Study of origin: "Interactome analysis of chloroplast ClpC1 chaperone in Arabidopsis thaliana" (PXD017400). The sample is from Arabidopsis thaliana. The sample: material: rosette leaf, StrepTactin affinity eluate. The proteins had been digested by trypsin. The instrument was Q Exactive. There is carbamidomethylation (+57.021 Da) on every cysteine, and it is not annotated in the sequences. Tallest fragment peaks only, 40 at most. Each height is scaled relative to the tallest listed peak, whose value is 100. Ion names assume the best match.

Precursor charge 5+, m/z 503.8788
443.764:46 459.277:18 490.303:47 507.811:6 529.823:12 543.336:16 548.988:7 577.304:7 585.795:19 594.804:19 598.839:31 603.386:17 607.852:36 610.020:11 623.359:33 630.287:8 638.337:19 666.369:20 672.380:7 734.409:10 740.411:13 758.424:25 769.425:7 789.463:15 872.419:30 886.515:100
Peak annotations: 490.30 (y4); 603.39 (y5 +I); 789.46 (y6 +W); 886.52 (y7 +P); 443.76 (y7++); 507.81 (y8++ +K); 543.34 (y9++ +A); 607.85 (y10++ +E); 758.42 (y13++ +STL); 672.38 (y17+++); 734.41 (y18+++ +W); 630.29 (b5); 872.42 (b7 +EL); 594.80 (b10++ +KST); 638.34 (b16+++); 598.84 (y10-H2O++); 585.80 (b10-H2O++); 740.41 (PWISQK internal)
Best match: KDAWEELKSTLEAKPWISQKK, high
Modifications: none
Chemical formula: C115H183N29O34
Monoisotopic mass: 2514.3482 Da
Explained intensity: 80%
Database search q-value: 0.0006
Observed mass: 2514.358 Da